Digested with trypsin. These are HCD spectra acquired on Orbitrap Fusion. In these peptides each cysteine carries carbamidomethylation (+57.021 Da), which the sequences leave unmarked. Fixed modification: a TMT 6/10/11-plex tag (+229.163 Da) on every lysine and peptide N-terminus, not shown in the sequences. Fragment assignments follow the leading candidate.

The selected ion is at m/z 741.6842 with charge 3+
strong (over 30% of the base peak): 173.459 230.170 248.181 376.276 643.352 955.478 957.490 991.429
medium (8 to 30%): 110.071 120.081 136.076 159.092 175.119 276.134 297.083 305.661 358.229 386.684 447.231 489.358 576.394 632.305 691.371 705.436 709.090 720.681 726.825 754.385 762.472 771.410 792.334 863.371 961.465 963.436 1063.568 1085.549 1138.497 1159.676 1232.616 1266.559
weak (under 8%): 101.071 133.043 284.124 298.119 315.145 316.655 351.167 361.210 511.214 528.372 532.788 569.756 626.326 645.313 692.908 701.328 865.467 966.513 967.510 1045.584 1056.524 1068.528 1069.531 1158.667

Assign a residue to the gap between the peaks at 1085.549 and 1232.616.
Subtraction gives 147.067, which matches the residue mass of phenylalanine (F) (147.068).

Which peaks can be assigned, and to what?
643.35 [y6+]; 230.17 [whole tag]; 991.43 [b6+]; 957.49 [y8+]; 120.08 [imm. F]; 863.37 [b5+]; 792.33 [b4+]; 771.41 [y7+]; 159.09 [imm. W]; 1138.50 [b7+]; 1085.55 [y9+]; 1232.62 [y10+]; 1266.56 [b8+]; 175.12 [y1+]; 754.39 [y7-NH3+]; 276.13 [int. QF]; 447.23 [y4+]; 963.44 [a6+]; 632.31 [b3+]; 358.23 [b1+]; 1069.53 [y9-NH3+ isotope]; 101.07 [imm. Q]; 315.15 [int. QW]; 626.33 [y6-NH3+]; 1068.53 [y9-NH3+]; 133.04 [imm. C(cam)]

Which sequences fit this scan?
QNCCAQFQWQPVNTGR, probability 99%

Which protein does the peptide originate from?
Cilia- and flagella-associated protein 47 (CFAP47, Q6ZTR5), residues 879 to 894.